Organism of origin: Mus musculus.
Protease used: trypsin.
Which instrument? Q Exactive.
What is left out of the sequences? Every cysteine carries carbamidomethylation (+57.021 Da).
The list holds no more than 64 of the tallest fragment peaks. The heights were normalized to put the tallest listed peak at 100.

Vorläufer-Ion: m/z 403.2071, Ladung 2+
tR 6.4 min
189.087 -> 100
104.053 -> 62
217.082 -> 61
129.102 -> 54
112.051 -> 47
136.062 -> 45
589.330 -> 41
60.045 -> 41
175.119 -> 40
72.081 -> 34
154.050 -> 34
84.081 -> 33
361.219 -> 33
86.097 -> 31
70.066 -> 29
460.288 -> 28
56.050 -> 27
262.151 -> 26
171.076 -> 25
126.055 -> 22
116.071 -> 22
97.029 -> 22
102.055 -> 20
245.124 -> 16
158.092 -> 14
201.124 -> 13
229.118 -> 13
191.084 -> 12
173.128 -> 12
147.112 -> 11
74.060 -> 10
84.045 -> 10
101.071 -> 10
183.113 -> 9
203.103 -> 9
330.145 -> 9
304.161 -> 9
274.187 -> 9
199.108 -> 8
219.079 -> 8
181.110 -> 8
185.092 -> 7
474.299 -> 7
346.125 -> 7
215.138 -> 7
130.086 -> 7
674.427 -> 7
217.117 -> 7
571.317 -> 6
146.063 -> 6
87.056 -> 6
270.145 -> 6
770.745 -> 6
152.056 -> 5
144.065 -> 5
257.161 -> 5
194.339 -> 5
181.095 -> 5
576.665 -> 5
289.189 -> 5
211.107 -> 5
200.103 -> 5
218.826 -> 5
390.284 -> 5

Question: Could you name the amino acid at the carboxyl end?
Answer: Arginine (R).

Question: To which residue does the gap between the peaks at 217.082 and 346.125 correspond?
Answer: With a residue mass of 129.043, glutamate (E) matches the gap of 129.043.

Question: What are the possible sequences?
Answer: SEEVVSR, probability 0.98

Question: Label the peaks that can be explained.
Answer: 175.119 (y1), 262.151 (y2), 361.219 (y3), 460.288 (y4), 589.330 (y5), 217.082 (b2), 346.125 (b3), 158.092 (y1-NH3), 245.124 (y2-NH3), 571.317 (y5-H2O), 60.045 (a1), 189.087 (a2), 72.081 (immonium V), 84.045 (immonium E-H2O), 102.055 (immonium E)